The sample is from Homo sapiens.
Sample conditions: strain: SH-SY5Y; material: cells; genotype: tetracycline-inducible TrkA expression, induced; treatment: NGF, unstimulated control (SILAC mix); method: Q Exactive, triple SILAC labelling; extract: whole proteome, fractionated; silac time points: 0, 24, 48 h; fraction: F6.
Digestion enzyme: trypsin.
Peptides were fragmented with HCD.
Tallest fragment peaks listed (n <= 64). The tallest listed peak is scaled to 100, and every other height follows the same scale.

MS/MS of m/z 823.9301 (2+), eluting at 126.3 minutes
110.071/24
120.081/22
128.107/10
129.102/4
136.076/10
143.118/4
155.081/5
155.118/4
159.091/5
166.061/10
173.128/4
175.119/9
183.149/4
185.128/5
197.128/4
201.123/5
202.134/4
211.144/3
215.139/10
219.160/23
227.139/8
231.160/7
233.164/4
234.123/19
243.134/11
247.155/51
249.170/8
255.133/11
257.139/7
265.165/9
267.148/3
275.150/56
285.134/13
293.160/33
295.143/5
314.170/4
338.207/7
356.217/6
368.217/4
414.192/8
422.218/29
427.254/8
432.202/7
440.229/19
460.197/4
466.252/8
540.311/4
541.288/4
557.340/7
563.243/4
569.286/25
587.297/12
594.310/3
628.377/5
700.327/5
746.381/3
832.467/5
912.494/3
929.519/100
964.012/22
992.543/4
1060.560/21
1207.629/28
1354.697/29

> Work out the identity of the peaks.
* 175.119 = y1 +R
* 557.340 = y5
* 628.377 = y6 +A
* 832.467 = y8 +GF
* 929.519 = y9 +P
* 1060.560 = y10 +M
* 1207.629 = y11 +F
* 1354.697 = y12 +F
* 746.381 = y13 2+ +H
* 293.160 = b2 +[Acetyl]-LH
* 440.229 = b3 +F
* 587.297 = b4 +F
* 540.311 = y5-NH3
* 912.494 = y9-NH3
* 275.150 = b2-H2O
* 422.218 = b3-H2O
* 569.286 = b4-H2O
* 700.327 = b5-H2O
* 128.107 = a1
* 265.165 = a2
* 155.081 = int. PG
* 183.149 = int. PL-CO
* 197.128 = int. LT-H2O
* 211.144 = int. PL
* 215.139 = int. LT
* 257.139 = int. HF-CO
* 267.148 = int. FF-CO
* 285.134 = int. HF
* 295.143 = int. FF
* 432.202 = int. HFF
* 563.243 = int. HFFM
* 110.071 = imm(H)
* 120.081 = imm(F)

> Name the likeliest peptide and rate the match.
[Acetyl]-LHFFMPGFAPLTAR
Certainty: 99%
Competing matches: none close

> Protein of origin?
Tubulin beta-3 chain (TUBB3, Q13509), residues 263 to 276.

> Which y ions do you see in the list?
y1, y5, y6, y8, y9, y10, y11, y12 and y13.

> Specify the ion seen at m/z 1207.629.
The annotation at m/z 1207.629 is y11, which stands for the last 11 residues (FMPGFAPLTAR), charge 1+.